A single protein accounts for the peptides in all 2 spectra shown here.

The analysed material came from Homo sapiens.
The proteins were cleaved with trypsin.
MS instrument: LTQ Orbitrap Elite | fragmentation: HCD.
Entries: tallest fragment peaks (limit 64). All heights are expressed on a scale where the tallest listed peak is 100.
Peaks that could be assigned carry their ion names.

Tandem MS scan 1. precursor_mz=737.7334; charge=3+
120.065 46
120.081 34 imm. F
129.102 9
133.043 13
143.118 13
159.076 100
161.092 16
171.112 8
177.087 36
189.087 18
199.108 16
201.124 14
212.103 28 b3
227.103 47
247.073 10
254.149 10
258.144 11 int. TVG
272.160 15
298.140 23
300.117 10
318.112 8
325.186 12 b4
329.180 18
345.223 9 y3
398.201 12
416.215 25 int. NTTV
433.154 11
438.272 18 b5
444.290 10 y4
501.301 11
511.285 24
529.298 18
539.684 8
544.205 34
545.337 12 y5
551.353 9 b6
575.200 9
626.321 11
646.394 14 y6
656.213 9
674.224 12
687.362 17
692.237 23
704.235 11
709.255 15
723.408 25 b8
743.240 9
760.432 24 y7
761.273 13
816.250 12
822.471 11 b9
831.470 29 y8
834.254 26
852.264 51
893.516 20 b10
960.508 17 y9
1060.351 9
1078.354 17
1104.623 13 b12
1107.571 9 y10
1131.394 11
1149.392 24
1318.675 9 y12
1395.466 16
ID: PGGLLLGDVAPNFEANTTVGRI (0.99)

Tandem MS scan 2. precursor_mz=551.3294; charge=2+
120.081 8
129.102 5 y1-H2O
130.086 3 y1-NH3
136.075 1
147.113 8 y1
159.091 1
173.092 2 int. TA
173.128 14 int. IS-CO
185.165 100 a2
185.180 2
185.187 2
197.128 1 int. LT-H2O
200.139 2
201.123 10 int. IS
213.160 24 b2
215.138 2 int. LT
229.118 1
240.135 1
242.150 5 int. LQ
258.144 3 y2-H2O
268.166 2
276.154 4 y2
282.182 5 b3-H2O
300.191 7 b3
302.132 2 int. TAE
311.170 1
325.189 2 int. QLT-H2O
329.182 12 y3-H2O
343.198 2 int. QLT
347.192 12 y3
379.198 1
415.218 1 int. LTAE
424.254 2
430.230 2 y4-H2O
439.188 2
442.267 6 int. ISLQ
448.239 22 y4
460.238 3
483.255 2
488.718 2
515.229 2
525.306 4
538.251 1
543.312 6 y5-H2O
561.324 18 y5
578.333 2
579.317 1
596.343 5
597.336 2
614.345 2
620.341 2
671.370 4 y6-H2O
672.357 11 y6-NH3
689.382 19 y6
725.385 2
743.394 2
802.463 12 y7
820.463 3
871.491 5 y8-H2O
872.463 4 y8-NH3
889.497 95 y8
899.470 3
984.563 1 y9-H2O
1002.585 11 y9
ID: VISLQLTAEK (0.99)

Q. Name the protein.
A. Peroxiredoxin-6 (PRDX6, P30041).

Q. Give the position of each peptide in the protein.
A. PGGLLLGDVAPNFEANTTVGRI (2-23), VISLQLTAEK (164-173).

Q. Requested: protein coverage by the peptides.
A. Coverage 14% (32/224 residues).